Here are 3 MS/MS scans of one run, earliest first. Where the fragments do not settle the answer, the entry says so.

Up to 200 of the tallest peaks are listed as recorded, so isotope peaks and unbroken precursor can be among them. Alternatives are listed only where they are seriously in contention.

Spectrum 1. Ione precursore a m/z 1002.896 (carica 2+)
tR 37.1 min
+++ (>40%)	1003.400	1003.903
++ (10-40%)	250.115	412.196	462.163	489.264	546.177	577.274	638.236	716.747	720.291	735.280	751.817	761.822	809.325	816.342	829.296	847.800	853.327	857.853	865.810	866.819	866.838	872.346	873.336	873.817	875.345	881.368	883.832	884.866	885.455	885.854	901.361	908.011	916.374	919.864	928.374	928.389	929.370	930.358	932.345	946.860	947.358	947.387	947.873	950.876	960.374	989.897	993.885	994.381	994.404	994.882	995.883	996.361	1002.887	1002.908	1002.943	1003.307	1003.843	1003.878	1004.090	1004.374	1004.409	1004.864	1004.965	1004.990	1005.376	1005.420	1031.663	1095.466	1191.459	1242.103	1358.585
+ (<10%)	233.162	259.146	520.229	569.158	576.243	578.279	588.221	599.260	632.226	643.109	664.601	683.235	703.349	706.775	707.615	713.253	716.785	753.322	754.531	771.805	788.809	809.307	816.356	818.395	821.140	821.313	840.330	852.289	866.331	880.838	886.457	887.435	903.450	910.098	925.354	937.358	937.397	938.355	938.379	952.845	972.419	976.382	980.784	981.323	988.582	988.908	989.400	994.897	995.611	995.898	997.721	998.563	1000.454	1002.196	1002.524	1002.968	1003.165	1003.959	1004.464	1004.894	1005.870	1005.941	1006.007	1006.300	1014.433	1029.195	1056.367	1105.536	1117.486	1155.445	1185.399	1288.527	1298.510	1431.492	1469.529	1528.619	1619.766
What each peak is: none made
Peptide matches: not identified

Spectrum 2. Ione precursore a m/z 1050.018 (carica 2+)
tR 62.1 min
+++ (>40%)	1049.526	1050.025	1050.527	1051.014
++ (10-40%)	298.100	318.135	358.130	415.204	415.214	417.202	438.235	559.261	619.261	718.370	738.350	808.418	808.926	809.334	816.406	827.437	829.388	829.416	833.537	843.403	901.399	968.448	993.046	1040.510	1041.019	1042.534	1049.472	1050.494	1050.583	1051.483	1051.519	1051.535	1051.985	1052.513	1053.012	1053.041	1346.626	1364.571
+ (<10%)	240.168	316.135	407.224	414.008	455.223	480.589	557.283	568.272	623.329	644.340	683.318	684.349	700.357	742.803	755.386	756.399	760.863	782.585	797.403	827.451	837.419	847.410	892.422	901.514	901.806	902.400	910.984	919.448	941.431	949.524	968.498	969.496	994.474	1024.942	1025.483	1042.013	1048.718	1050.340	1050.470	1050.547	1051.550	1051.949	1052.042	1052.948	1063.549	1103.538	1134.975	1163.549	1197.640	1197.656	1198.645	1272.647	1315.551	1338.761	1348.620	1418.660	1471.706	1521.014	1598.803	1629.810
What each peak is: none made
Peptide matches: not identified

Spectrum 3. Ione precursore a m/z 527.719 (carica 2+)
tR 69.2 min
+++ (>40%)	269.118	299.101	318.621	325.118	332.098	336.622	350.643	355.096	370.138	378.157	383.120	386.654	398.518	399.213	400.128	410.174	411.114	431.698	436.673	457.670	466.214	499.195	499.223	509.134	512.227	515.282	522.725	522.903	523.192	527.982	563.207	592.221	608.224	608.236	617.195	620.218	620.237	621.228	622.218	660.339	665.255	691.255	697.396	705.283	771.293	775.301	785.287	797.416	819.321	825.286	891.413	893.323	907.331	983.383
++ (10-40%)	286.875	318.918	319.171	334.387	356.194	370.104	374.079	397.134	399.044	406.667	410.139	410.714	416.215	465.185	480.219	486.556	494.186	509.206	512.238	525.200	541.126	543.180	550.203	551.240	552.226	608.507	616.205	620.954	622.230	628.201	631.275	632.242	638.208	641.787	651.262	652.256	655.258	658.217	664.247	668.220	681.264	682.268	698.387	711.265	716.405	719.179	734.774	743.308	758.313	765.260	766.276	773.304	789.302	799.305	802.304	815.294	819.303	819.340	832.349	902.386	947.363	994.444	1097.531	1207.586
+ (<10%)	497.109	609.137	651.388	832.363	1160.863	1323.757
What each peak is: none made
Peptide matches: unassigned

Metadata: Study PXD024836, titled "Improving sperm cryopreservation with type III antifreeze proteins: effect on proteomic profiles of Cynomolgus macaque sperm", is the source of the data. Sample conditions: organism: Macaca fascicularis; material: sperm. Proteins were cut into peptides with trypsin. Instrument of acquisition: timsTOF Pro.